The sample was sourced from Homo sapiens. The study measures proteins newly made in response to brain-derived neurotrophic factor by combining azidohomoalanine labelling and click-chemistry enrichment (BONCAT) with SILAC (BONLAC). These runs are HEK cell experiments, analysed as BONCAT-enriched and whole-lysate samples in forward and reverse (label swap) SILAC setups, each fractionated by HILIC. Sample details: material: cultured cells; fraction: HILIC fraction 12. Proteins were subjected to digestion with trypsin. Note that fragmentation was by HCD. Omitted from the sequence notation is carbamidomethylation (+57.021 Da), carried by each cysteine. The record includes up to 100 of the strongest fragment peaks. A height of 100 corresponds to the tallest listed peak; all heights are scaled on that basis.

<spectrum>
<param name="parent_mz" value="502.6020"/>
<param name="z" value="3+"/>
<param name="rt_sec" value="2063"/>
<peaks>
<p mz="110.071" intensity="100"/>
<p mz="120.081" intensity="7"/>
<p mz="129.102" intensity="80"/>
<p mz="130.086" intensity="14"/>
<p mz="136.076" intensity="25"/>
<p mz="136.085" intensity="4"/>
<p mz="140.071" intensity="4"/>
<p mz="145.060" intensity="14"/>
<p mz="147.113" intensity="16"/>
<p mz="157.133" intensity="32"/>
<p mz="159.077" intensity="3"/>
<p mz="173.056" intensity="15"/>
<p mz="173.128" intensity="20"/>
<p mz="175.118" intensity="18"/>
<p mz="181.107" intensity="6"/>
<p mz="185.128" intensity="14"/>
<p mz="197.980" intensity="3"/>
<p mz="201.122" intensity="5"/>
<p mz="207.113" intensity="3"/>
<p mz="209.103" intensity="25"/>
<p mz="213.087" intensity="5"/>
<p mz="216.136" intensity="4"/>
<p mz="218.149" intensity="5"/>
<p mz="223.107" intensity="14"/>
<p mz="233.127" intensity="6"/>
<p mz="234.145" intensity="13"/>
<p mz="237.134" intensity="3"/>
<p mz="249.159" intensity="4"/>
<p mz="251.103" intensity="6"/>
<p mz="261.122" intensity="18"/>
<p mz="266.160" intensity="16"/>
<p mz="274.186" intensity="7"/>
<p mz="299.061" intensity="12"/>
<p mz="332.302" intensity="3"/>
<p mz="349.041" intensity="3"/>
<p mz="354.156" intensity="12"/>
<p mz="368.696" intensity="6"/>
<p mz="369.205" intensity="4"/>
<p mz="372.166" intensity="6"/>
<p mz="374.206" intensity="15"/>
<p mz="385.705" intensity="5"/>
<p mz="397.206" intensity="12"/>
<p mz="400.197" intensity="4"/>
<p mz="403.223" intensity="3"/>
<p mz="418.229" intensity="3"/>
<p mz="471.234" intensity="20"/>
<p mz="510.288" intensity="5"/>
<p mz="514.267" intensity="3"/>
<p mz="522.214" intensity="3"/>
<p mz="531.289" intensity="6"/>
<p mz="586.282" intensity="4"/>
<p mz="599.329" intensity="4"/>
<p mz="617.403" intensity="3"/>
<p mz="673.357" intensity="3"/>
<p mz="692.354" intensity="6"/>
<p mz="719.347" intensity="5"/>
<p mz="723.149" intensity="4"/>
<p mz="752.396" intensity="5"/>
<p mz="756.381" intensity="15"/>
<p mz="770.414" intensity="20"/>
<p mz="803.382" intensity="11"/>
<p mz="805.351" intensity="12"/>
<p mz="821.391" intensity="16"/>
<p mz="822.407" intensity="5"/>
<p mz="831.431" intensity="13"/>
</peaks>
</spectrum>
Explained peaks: 147.113 -> y1, 234.145 -> y2, 397.206 -> y3, 510.288 -> y4, 673.357 -> y5, 770.414 -> y6, 385.705 -> y6(2+), 209.103 -> b2, 372.166 -> b3, 471.234 -> b4, 368.696 -> b6(2+), 129.102 -> y1-18, 130.086 -> y1-17, 216.136 -> y2-18, 752.396 -> y6-18, 354.156 -> b3-18, 181.107 -> a2, 374.206 -> internal PYL, 400.197 -> internal YVH, 110.071 -> imm H, 136.076 -> imm Y
Candidate: HAYVHKPYLYSK
Certainty: 99%
Next best: none in contention
PTMs: none
Elemental formula: C73H104N18O17
Theoretical neutral mass: 1504.7827 Da
Matched intensity: 52%
Bonds covered: 9 of 11
Protein: Biorientation of chromosomes in cell division protein 1-like 1 (BOD1L1, Q8NFC6)